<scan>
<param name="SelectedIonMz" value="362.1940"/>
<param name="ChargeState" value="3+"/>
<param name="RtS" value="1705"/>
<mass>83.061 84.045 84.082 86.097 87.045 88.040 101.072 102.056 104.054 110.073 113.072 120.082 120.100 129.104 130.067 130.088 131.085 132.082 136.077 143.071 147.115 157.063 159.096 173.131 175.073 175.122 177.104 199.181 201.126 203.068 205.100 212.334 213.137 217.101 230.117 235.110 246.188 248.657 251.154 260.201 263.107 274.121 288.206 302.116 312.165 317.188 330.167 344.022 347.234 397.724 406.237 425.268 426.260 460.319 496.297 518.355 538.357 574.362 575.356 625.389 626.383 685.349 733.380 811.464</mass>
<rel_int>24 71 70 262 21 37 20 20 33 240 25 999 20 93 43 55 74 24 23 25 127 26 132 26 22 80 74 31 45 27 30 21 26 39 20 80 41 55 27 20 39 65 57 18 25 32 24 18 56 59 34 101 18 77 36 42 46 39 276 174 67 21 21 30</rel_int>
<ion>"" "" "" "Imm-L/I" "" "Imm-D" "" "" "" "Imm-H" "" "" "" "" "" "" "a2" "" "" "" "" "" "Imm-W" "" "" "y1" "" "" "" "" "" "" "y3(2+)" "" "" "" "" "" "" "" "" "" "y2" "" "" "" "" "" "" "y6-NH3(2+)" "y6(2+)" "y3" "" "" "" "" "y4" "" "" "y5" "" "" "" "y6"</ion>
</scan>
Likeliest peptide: ASDWSIHLR
How sure: 0.98
Intensity explained: 30% | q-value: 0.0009 | Protein match: Neutral alpha-glucosidase AB (GANAB, Q14697) | Organism: Homo sapiens

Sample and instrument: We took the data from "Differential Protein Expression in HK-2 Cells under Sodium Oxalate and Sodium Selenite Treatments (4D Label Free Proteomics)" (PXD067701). The sample originates from Homo sapiens. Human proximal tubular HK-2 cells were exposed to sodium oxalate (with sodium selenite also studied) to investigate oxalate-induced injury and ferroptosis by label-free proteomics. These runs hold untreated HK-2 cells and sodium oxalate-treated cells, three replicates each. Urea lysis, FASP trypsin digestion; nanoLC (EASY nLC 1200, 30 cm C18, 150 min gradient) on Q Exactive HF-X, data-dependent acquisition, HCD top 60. Recorded for this sample: strain: HK-2; material: cells; treatment: sodium oxalate. Proteolytic enzyme: trypsin. How were the ions fragmented? By HCD.